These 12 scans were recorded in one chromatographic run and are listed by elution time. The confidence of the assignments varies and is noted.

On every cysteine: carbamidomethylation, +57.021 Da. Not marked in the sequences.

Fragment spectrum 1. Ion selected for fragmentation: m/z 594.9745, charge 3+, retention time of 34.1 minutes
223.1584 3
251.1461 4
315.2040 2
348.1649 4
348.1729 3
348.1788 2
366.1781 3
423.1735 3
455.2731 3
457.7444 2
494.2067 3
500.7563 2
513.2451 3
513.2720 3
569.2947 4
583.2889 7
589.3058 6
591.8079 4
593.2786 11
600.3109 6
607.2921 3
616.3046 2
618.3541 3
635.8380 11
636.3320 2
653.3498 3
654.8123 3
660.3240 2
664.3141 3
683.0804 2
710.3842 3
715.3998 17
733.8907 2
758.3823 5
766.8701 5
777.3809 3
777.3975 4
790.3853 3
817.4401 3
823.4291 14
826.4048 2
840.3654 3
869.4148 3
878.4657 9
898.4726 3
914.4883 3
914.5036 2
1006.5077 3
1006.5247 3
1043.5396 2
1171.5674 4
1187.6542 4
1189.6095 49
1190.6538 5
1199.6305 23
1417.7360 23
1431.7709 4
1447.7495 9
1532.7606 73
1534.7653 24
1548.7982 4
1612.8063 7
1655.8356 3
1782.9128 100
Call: AVM[Oxidation]QFAIQYPEKVDK (0.90)
Molecular formula: C81H127N19O24S
Annotated peaks:
223.1584 3 unknown
251.1461 4 unknown
315.2040 2 unknown
348.1649 4 unknown
348.1729 3 unknown
348.1788 2 unknown
366.1781 3 unknown
423.1735 3 unknown
455.2731 3 unknown
457.7444 2 unknown
494.2067 3 unknown
500.7563 2 unknown
513.2451 3 unknown
513.2720 3 unknown
569.2947 4 unknown
583.2889 7 unknown
589.3058 6 prec-NH3^3
591.8079 4 unknown
593.2786 11 b5
600.3109 6 unknown
607.2921 3 unknown
616.3046 2 unknown
618.3541 3 y5
635.8380 11 unknown
636.3320 2 unknown
653.3498 3 unknown
654.8123 3 unknown
660.3240 2 unknown
664.3141 3 b6
683.0804 2 unknown
710.3842 3 unknown
715.3998 17 y6
733.8907 2 unknown
758.3823 5 unknown
766.8701 5 unknown
777.3809 3 unknown
777.3975 4 b7
790.3853 3 unknown
817.4401 3 unknown
823.4291 14 unknown
826.4048 2 unknown
840.3654 3 unknown
869.4148 3 unknown
878.4657 9 y7
898.4726 3 unknown
914.4883 3 unknown
914.5036 2 unknown
1006.5077 3 unknown
1006.5247 3 y8
1043.5396 2 unknown
1171.5674 4 unknown
1187.6542 4 unknown
1189.6095 49 unknown
1190.6538 5 y10
1199.6305 23 unknown
1417.7360 23 unknown
1431.7709 4 unknown
1447.7495 9 y12-H2O
1532.7606 73 unknown
1534.7653 24 unknown
1548.7982 4 unknown
1612.8063 7 y13
1655.8356 3 unknown
1782.9128 100 prec

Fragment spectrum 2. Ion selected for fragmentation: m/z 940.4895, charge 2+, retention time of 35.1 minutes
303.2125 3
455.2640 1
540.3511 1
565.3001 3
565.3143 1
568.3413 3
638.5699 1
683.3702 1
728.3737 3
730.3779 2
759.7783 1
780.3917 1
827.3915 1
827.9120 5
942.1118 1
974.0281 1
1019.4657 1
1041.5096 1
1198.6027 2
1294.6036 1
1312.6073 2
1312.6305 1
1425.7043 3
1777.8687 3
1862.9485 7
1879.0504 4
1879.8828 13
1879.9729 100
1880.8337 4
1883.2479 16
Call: LINNIDNNQIYFDRK (0.90)
Molecular formula: C83H130N24O26
Annotated peaks:
303.2125 3 y2
455.2640 1 b4
540.3511 1 a5
565.3001 3 unknown
565.3143 1 y4
568.3413 3 b5
638.5699 1 unknown
683.3702 1 b6
728.3737 3 y5
730.3779 2 unknown
759.7783 1 unknown
780.3917 1 b7-NH3
827.3915 1 y13^2
827.9120 5 unknown
942.1118 1 unknown
974.0281 1 unknown
1019.4657 1 unknown
1041.5096 1 unknown
1198.6027 2 unknown
1294.6036 1 y10-H2O
1312.6073 2 unknown
1312.6305 1 y10
1425.7043 3 y11
1777.8687 3 unknown
1862.9485 7 unknown
1879.0504 4 unknown
1879.8828 13 unknown
1879.9729 100 unknown
1880.8337 4 unknown
1883.2479 16 unknown

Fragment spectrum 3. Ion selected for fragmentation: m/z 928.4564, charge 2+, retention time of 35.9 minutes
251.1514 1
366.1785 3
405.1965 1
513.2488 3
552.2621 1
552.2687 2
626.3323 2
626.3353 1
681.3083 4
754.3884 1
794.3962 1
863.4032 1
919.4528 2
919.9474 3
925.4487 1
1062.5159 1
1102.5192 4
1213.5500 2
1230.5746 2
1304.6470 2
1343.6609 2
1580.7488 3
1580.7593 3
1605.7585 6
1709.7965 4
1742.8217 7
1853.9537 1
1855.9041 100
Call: IHDFLQGNHIEFEEK (0.99)
Molecular formula: C84H122N22O26
Organism: Chryseobacterium nematophagum
Annotated peaks:
251.1514 1 b2
366.1785 3 b3
405.1965 1 y3
513.2488 3 b4
552.2621 1 unknown
552.2687 2 y4
626.3323 2 b5
626.3353 1 unknown
681.3083 4 y5
754.3884 1 b6
794.3962 1 y6
863.4032 1 y14-NH3^2
919.4528 2 prec-H2O^2
919.9474 3 prec-NH3^2
925.4487 1 b8
1062.5159 1 b9
1102.5192 4 y9
1213.5500 2 y10-NH3
1230.5746 2 y10
1304.6470 2 b11
1343.6609 2 y11
1580.7488 3 b13
1580.7593 3 unknown
1605.7585 6 y13
1709.7965 4 b14
1742.8217 7 y14
1853.9537 1 unknown
1855.9041 100 prec

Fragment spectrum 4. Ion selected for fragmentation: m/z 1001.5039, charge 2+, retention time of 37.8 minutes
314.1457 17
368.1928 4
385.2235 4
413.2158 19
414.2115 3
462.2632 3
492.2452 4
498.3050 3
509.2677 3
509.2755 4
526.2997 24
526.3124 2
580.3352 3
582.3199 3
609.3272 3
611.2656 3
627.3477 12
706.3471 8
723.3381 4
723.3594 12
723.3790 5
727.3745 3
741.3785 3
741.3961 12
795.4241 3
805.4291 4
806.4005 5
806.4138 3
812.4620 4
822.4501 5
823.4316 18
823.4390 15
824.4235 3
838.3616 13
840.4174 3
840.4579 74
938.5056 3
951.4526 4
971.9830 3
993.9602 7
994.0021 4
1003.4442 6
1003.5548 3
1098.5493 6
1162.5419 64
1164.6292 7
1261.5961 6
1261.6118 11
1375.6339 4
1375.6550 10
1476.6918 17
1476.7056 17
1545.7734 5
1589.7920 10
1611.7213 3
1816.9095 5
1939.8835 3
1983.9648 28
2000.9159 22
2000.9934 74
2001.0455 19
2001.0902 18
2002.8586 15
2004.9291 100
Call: ANQVITNVPNIDM[Oxidation]NSDLK (0.99)
Molecular formula: C83H140N24O31S
Organism: Chryseobacterium nematophagum
Annotated peaks:
314.1457 17 b3
368.1928 4 unknown
385.2235 4 a4
413.2158 19 b4
414.2115 3 unknown
462.2632 3 y4
492.2452 4 unknown
498.3050 3 a5
509.2677 3 unknown
509.2755 4 b5-NH3
526.2997 24 b5
526.3124 2 unknown
580.3352 3 unknown
582.3199 3 unknown
609.3272 3 unknown
611.2656 3 unknown
627.3477 12 b6
706.3471 8 unknown
723.3381 4 y6
723.3594 12 unknown
723.3790 5 b7-H2O
727.3745 3 unknown
741.3785 3 unknown
741.3961 12 b7
795.4241 3 unknown
805.4291 4 unknown
806.4005 5 unknown
806.4138 3 unknown
812.4620 4 a8
822.4501 5 b8-H2O
823.4316 18 b8-NH3
823.4390 15 unknown
824.4235 3 unknown
838.3616 13 y7
840.4174 3 unknown
840.4579 74 b8
938.5056 3 unknown
951.4526 4 y8
971.9830 3 unknown
993.9602 7 unknown
994.0021 4 unknown
1003.4442 6 unknown
1003.5548 3 unknown
1098.5493 6 y10-CH4SO
1162.5419 64 y10
1164.6292 7 b11
1261.5961 6 unknown
1261.6118 11 y11
1375.6339 4 unknown
1375.6550 10 y12
1476.6918 17 unknown
1476.7056 17 y13
1545.7734 5 unknown
1589.7920 10 y14
1611.7213 3 unknown
1816.9095 5 y16
1939.8835 3 unknown
1983.9648 28 unknown
2000.9159 22 unknown
2000.9934 74 unknown
2001.0455 19 unknown
2001.0902 18 unknown
2002.8586 15 unknown
2004.9291 100 unknown

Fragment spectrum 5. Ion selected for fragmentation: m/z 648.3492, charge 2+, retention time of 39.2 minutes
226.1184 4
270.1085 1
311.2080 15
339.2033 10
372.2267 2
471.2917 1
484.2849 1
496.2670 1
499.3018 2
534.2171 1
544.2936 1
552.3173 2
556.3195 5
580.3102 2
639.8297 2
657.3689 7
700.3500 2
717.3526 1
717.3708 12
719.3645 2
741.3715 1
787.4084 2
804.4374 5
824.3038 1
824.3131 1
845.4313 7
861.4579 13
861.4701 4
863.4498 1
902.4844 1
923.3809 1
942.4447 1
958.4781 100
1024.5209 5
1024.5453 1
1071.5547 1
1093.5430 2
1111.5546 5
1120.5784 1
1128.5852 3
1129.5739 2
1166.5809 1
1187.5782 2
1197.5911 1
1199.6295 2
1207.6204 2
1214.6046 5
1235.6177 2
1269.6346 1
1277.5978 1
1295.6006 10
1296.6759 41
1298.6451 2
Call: ALSYGFTGPNLR (0.90)
Molecular formula: C59H90N16O17
Organism: Chryseobacterium nematophagum
Annotated peaks:
226.1184 4 unknown
270.1085 1 unknown
311.2080 15 unknown
339.2033 10 unknown
372.2267 2 unknown
471.2917 1 unknown
484.2849 1 unknown
496.2670 1 unknown
499.3018 2 y4
534.2171 1 unknown
544.2936 1 unknown
552.3173 2 unknown
556.3195 5 y5
580.3102 2 unknown
639.8297 2 prec-NH3^2
657.3689 7 y6
700.3500 2 unknown
717.3526 1 unknown
717.3708 12 unknown
719.3645 2 unknown
741.3715 1 unknown
787.4084 2 y7-NH3
804.4374 5 y7
824.3038 1 unknown
824.3131 1 unknown
845.4313 7 unknown
861.4579 13 y8
861.4701 4 unknown
863.4498 1 unknown
902.4844 1 unknown
923.3809 1 unknown
942.4447 1 unknown
958.4781 100 unknown
1024.5209 5 y9
1024.5453 1 unknown
1071.5547 1 unknown
1093.5430 2 y10-H2O
1111.5546 5 y10
1120.5784 1 unknown
1128.5852 3 unknown
1129.5739 2 unknown
1166.5809 1 unknown
1187.5782 2 unknown
1197.5911 1 unknown
1199.6295 2 unknown
1207.6204 2 y11-NH3
1214.6046 5 unknown
1235.6177 2 unknown
1269.6346 1 unknown
1277.5978 1 unknown
1295.6006 10 unknown
1296.6759 41 unknown
1298.6451 2 unknown

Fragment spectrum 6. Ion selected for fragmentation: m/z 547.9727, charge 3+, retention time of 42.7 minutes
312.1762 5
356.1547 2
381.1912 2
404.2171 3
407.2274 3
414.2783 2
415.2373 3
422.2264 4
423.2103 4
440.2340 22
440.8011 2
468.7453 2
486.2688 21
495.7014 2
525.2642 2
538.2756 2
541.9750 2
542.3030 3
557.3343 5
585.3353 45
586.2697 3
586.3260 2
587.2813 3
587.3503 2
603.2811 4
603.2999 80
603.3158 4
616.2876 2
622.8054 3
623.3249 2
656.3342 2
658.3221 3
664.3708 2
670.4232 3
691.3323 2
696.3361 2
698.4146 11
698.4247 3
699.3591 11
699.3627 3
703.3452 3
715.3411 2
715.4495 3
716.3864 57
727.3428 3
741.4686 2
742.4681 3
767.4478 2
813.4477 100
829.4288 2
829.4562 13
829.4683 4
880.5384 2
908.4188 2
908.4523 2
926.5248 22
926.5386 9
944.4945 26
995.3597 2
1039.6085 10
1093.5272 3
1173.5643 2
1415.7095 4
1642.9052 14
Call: LRTDVIDILYQHR (0.99)
Molecular formula: C73H120N22O21
Organism: Chryseobacterium nematophagum
Annotated peaks:
312.1762 5 y2
356.1547 2 unknown
381.1912 2 unknown
404.2171 3 unknown
407.2274 3 b7^2
414.2783 2 unknown
415.2373 3 y6^2
422.2264 4 y3-H2O
423.2103 4 y3-NH3
440.2340 22 y3
440.8011 2 unknown
468.7453 2 unknown
486.2688 21 b4
495.7014 2 unknown
525.2642 2 unknown
538.2756 2 unknown
541.9750 2 prec-H2O^3
542.3030 3 prec-NH3^3
557.3343 5 unknown
585.3353 45 b5
586.2697 3 y4-NH3
586.3260 2 unknown
587.2813 3 unknown
587.3503 2 unknown
603.2811 4 unknown
603.2999 80 y4
603.3158 4 unknown
616.2876 2 unknown
622.8054 3 unknown
623.3249 2 unknown
656.3342 2 unknown
658.3221 3 unknown
664.3708 2 unknown
670.4232 3 a6
691.3323 2 unknown
696.3361 2 unknown
698.4146 11 b6
698.4247 3 unknown
699.3591 11 y5-NH3
699.3627 3 unknown
703.3452 3 unknown
715.3411 2 unknown
715.4495 3 unknown
716.3864 57 y5
727.3428 3 unknown
741.4686 2 unknown
742.4681 3 unknown
767.4478 2 unknown
813.4477 100 b7
829.4288 2 unknown
829.4562 13 unknown
829.4683 4 y6
880.5384 2 unknown
908.4188 2 unknown
908.4523 2 unknown
926.5248 22 b8
926.5386 9 unknown
944.4945 26 y7
995.3597 2 unknown
1039.6085 10 b9
1093.5272 3 unknown
1173.5643 2 unknown
1415.7095 4 unknown
1642.9052 14 unknown

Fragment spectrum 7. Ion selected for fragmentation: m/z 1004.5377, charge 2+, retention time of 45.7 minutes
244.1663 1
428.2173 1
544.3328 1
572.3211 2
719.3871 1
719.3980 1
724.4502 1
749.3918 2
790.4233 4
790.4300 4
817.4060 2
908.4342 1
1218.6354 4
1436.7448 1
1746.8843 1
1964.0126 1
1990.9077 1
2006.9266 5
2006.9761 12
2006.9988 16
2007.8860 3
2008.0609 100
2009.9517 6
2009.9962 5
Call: KMVNVFAPGQEIYSTVPK (0.30); KMVNVFAPGQDIYSTIPK (0.30)
More than one sequence is compatible with the scan.
Annotated peaks, taking the likeliest candidate:
244.1663 1 y2
428.2173 1 unknown
544.3328 1 unknown
572.3211 2 b5
719.3871 1 b6
719.3980 1 unknown
724.4502 1 unknown
749.3918 2 unknown
790.4233 4 unknown
790.4300 4 b7
817.4060 2 unknown
908.4342 1 unknown
1218.6354 4 y11
1436.7448 1 y13
1746.8843 1 b16-H2O
1964.0126 1 unknown
1990.9077 1 unknown
2006.9266 5 unknown
2006.9761 12 unknown
2006.9988 16 unknown
2007.8860 3 unknown
2008.0609 100 prec
2009.9517 6 unknown
2009.9962 5 unknown

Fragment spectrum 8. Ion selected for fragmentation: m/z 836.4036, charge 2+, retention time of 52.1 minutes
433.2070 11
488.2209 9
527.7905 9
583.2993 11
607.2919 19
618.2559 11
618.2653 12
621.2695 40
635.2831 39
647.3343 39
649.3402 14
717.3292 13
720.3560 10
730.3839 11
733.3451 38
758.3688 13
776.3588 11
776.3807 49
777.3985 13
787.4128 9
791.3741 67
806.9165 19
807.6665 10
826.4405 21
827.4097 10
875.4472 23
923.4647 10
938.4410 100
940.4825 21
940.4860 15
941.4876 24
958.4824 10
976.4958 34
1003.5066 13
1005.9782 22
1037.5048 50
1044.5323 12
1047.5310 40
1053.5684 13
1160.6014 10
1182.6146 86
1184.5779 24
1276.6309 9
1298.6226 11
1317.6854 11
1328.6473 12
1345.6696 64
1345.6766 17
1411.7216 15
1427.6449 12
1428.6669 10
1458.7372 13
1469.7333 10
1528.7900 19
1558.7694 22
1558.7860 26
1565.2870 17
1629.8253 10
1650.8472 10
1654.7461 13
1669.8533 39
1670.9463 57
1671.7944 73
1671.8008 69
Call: MLENFVFGICNAEK (0.99)
Molecular formula: C74H114N18O22S2
Organism: Chryseobacterium nematophagum
Annotated peaks:
433.2070 11 unknown
488.2209 9 b4
527.7905 9 unknown
583.2993 11 unknown
607.2919 19 a5
618.2559 11 b5-NH3
618.2653 12 unknown
621.2695 40 y5
635.2831 39 b5
647.3343 39 unknown
649.3402 14 unknown
717.3292 13 b6-NH3
720.3560 10 unknown
730.3839 11 unknown
733.3451 38 unknown
758.3688 13 unknown
776.3588 11 unknown
776.3807 49 unknown
777.3985 13 unknown
787.4128 9 unknown
791.3741 67 y7
806.9165 19 unknown
807.6665 10 unknown
826.4405 21 unknown
827.4097 10 unknown
875.4472 23 unknown
923.4647 10 unknown
938.4410 100 b8
940.4825 21 unknown
940.4860 15 unknown
941.4876 24 unknown
958.4824 10 unknown
976.4958 34 unknown
1003.5066 13 unknown
1005.9782 22 unknown
1037.5048 50 y9
1044.5323 12 unknown
1047.5310 40 unknown
1053.5684 13 unknown
1160.6014 10 unknown
1182.6146 86 unknown
1184.5779 24 y10
1276.6309 9 unknown
1298.6226 11 y11
1317.6854 11 unknown
1328.6473 12 unknown
1345.6696 64 unknown
1345.6766 17 unknown
1411.7216 15 unknown
1427.6449 12 y12
1428.6669 10 unknown
1458.7372 13 unknown
1469.7333 10 unknown
1528.7900 19 unknown
1558.7694 22 unknown
1558.7860 26 unknown
1565.2870 17 unknown
1629.8253 10 unknown
1650.8472 10 unknown
1654.7461 13 unknown
1669.8533 39 unknown
1670.9463 57 unknown
1671.7944 73 prec
1671.8008 69 unknown
Probably co-isolated: IADRIEQNLEYLATVETIDNGK (3+, m/z 835.77): y4 = 433.2070; y6 = 647.3343; y7 = 776.3807; b7 = 826.4405; y8 = 875.4472; b8 = 940.4860; y9 = 976.4958; y10 = 1047.5310; b9 = 1053.5684; b10 = 1182.6146; b11 = 1345.6766

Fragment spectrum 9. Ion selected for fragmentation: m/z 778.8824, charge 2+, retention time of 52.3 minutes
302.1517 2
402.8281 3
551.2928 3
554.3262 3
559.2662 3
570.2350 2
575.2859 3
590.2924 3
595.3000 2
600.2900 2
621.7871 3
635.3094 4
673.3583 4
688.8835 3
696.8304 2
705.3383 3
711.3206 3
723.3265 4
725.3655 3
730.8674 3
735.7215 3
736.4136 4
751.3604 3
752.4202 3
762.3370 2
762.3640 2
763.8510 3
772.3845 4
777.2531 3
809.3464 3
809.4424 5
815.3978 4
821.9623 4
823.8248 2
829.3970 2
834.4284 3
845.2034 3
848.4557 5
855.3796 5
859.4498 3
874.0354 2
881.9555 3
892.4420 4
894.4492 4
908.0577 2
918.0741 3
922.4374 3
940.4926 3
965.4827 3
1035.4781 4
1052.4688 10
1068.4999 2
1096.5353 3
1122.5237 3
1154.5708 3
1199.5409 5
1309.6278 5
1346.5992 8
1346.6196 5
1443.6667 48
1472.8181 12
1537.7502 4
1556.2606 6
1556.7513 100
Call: IPFFCGSIEMVEK (0.99)
Molecular formula: C71H109N15O20S2
Organism: Chryseobacterium nematophagum
Annotated peaks:
302.1517 2 unknown
402.8281 3 unknown
551.2928 3 unknown
554.3262 3 unknown
559.2662 3 unknown
570.2350 2 unknown
575.2859 3 unknown
590.2924 3 unknown
595.3000 2 unknown
600.2900 2 unknown
621.7871 3 unknown
635.3094 4 y5
673.3583 4 unknown
688.8835 3 unknown
696.8304 2 unknown
705.3383 3 unknown
711.3206 3 unknown
723.3265 4 unknown
725.3655 3 unknown
730.8674 3 unknown
735.7215 3 unknown
736.4136 4 unknown
751.3604 3 unknown
752.4202 3 unknown
762.3370 2 unknown
762.3640 2 unknown
763.8510 3 unknown
772.3845 4 unknown
777.2531 3 unknown
809.3464 3 unknown
809.4424 5 unknown
815.3978 4 unknown
821.9623 4 unknown
823.8248 2 unknown
829.3970 2 unknown
834.4284 3 unknown
845.2034 3 unknown
848.4557 5 unknown
855.3796 5 unknown
859.4498 3 unknown
874.0354 2 unknown
881.9555 3 unknown
892.4420 4 y8
894.4492 4 a8
908.0577 2 unknown
918.0741 3 unknown
922.4374 3 b8
940.4926 3 unknown
965.4827 3 unknown
1035.4781 4 unknown
1052.4688 10 y9
1068.4999 2 unknown
1096.5353 3 unknown
1122.5237 3 unknown
1154.5708 3 unknown
1199.5409 5 y10
1309.6278 5 unknown
1346.5992 8 unknown
1346.6196 5 y11
1443.6667 48 y12
1472.8181 12 unknown
1537.7502 4 unknown
1556.2606 6 unknown
1556.7513 100 prec

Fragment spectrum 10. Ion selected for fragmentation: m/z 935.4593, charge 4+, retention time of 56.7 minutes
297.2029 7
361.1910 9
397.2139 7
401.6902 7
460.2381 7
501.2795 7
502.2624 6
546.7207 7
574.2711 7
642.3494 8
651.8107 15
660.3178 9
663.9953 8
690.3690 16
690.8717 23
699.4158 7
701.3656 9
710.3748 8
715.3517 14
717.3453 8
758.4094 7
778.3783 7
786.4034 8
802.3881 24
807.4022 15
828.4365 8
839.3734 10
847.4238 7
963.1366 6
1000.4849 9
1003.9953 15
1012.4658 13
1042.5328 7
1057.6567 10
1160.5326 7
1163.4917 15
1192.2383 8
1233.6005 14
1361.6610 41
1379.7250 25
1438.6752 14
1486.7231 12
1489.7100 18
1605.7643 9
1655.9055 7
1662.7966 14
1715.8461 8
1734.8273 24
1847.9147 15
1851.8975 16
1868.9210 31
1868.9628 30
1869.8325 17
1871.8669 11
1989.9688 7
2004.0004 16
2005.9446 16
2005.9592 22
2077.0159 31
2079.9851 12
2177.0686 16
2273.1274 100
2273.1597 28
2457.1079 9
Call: LMDYGFHAPTVSFPVAGTLMIEPTESESKAEIDR (0.60)
Annotated peaks:
297.2029 7 unknown
361.1910 9 unknown
397.2139 7 unknown
401.6902 7 unknown
460.2381 7 unknown
501.2795 7 unknown
502.2624 6 unknown
546.7207 7 unknown
574.2711 7 unknown
642.3494 8 unknown
651.8107 15 unknown
660.3178 9 b12^2
663.9953 8 unknown
690.3690 16 unknown
690.8717 23 unknown
699.4158 7 unknown
701.3656 9 unknown
710.3748 8 unknown
715.3517 14 unknown
717.3453 8 unknown
758.4094 7 unknown
778.3783 7 unknown
786.4034 8 unknown
802.3881 24 y14^2
807.4022 15 y22^3
828.4365 8 unknown
839.3734 10 unknown
847.4238 7 unknown
963.1366 6 unknown
1000.4849 9 unknown
1003.9953 15 unknown
1012.4658 13 unknown
1042.5328 7 unknown
1057.6567 10 unknown
1160.5326 7 unknown
1163.4917 15 unknown
1192.2383 8 unknown
1233.6005 14 unknown
1361.6610 41 y12
1379.7250 25 unknown
1438.6752 14 unknown
1486.7231 12 unknown
1489.7100 18 unknown
1605.7643 9 unknown
1655.9055 7 unknown
1662.7966 14 b15
1715.8461 8 b16-H2O
1734.8273 24 y15
1847.9147 15 y16
1851.8975 16 unknown
1868.9210 31 unknown
1868.9628 30 unknown
1869.8325 17 unknown
1871.8669 11 unknown
1989.9688 7 unknown
2004.0004 16 unknown
2005.9446 16 unknown
2005.9592 22 y18
2077.0159 31 y19
2079.9851 12 unknown
2177.0686 16 unknown
2273.1274 100 y21
2273.1597 28 unknown
2457.1079 9 unknown

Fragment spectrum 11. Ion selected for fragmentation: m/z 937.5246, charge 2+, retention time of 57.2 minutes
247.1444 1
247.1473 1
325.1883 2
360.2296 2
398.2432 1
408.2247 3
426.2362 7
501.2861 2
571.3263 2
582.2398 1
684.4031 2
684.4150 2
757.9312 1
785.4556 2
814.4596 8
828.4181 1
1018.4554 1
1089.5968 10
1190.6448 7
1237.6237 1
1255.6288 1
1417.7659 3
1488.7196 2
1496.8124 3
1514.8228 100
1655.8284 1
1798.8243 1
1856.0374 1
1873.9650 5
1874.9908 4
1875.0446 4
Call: FVIPGGITPEFNQTILK (0.90)
Molecular formula: C89H140N20O24
Organism: Chryseobacterium nematophagum
Annotated peaks:
247.1444 1 b2
247.1473 1 unknown
325.1883 2 int. IPGG
360.2296 2 b3
398.2432 1 unknown
408.2247 3 unknown
426.2362 7 int. PGGIT
501.2861 2 unknown
571.3263 2 b6
582.2398 1 unknown
684.4031 2 b7
684.4150 2 unknown
757.9312 1 unknown
785.4556 2 b8
814.4596 8 y15^2
828.4181 1 unknown
1018.4554 1 unknown
1089.5968 10 y9
1190.6448 7 y10
1237.6237 1 unknown
1255.6288 1 b12-NH3
1417.7659 3 y13
1488.7196 2 unknown
1496.8124 3 y14-H2O
1514.8228 100 y14
1655.8284 1 unknown
1798.8243 1 unknown
1856.0374 1 unknown
1873.9650 5 unknown
1874.9908 4 unknown
1875.0446 4 unknown

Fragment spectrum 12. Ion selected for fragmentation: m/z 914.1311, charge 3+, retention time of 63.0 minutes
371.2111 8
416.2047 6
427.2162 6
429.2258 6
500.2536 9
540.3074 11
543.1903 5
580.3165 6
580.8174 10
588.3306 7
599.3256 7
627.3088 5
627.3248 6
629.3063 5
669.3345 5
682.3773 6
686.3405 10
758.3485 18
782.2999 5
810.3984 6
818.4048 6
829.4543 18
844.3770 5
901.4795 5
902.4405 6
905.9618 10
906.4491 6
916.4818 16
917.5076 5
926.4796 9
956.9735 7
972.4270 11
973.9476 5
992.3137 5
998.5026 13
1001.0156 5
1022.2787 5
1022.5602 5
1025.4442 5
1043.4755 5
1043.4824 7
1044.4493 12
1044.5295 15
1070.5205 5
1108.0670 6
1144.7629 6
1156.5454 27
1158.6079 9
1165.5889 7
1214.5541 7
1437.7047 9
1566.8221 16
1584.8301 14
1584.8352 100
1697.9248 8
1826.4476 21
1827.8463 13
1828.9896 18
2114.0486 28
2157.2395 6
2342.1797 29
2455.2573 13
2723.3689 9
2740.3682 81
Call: GPMIEVNCAAIPSELIESELFGHVK (0.90)
Molecular formula: C121H194N30O38S2
Organism: Chryseobacterium nematophagum
Annotated peaks:
371.2111 8 unknown
416.2047 6 unknown
427.2162 6 int. IPSE
429.2258 6 unknown
500.2536 9 unknown
540.3074 11 unknown
543.1903 5 unknown
580.3165 6 unknown
580.8174 10 unknown
588.3306 7 unknown
599.3256 7 a6
627.3088 5 unknown
627.3248 6 b6
629.3063 5 unknown
669.3345 5 unknown
682.3773 6 unknown
686.3405 10 unknown
758.3485 18 unknown
782.2999 5 unknown
810.3984 6 unknown
818.4048 6 unknown
829.4543 18 y7
844.3770 5 unknown
901.4795 5 unknown
902.4405 6 unknown
905.9618 10 unknown
906.4491 6 unknown
916.4818 16 y8
917.5076 5 unknown
926.4796 9 unknown
956.9735 7 unknown
972.4270 11 b9
973.9476 5 unknown
992.3137 5 unknown
998.5026 13 unknown
1001.0156 5 unknown
1022.2787 5 unknown
1022.5602 5 unknown
1025.4442 5 b10-H2O
1043.4755 5 b10
1043.4824 7 unknown
1044.4493 12 unknown
1044.5295 15 unknown
1070.5205 5 unknown
1108.0670 6 unknown
1144.7629 6 unknown
1156.5454 27 b11
1158.6079 9 y10
1165.5889 7 unknown
1214.5541 7 unknown
1437.7047 9 unknown
1566.8221 16 y14-H2O
1584.8301 14 y14
1584.8352 100 unknown
1697.9248 8 y15
1826.4476 21 unknown
1827.8463 13 unknown
1828.9896 18 unknown
2114.0486 28 y19
2157.2395 6 unknown
2342.1797 29 y21
2455.2573 13 y22
2723.3689 9 unknown
2740.3682 81 prec

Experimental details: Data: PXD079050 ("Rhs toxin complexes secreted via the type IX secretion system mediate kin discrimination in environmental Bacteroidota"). The sample is from Chryseobacterium nematophagum. Sample conditions: material: culture supernatant (secreted proteins); time: overnight culture; extract: TCA precipitation. Digestion protease: trypsin. Measurements were performed with timsTOF HT as the instrument.